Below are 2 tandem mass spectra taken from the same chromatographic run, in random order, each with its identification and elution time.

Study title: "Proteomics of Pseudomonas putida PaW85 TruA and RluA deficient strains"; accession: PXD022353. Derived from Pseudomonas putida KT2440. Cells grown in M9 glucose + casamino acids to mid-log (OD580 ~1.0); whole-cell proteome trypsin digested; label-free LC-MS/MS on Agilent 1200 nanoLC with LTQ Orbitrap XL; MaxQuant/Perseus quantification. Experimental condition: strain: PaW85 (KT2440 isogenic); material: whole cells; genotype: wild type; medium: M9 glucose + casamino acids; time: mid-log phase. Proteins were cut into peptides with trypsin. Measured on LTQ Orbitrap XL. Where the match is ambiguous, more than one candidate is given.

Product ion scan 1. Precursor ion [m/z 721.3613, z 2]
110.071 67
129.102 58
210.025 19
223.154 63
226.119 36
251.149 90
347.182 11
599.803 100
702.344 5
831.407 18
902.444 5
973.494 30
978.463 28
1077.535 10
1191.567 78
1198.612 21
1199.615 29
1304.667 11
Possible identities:
- HLNVFEGEQVNR (confident, 99%)
Fragment assignments: 110.071 -> imm H, 223.154 -> a2, 251.149 -> b2, 347.182 -> b3-H2O, 702.344 -> y6, 831.407 -> y7, 978.463 -> y8, 1077.535 -> y9, 1191.567 -> y10, 1304.667 -> y11
Eluted at 89.7 min

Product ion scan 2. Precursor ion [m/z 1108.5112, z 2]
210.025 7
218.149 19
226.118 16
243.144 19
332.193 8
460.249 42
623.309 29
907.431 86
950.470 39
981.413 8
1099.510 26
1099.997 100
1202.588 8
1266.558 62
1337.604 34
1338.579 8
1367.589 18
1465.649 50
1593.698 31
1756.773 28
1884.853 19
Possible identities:
- GVMDGSYRDWVAQQYGANKA (fairly confident, 90%)
Fragment assignments: 218.149 -> y2, 243.144 -> int(NK), 332.193 -> y3, 460.249 -> y5, 623.309 -> y6, 907.431 -> y16++, 950.470 -> y9, 981.413 -> b9, 1099.510 -> p-H2O++, 1099.997 -> p-NH3++, 1266.558 -> b11, 1337.604 -> b12, 1465.649 -> b13, 1593.698 -> b14, 1756.773 -> b15, 1884.853 -> b17
Eluted at 151.7 min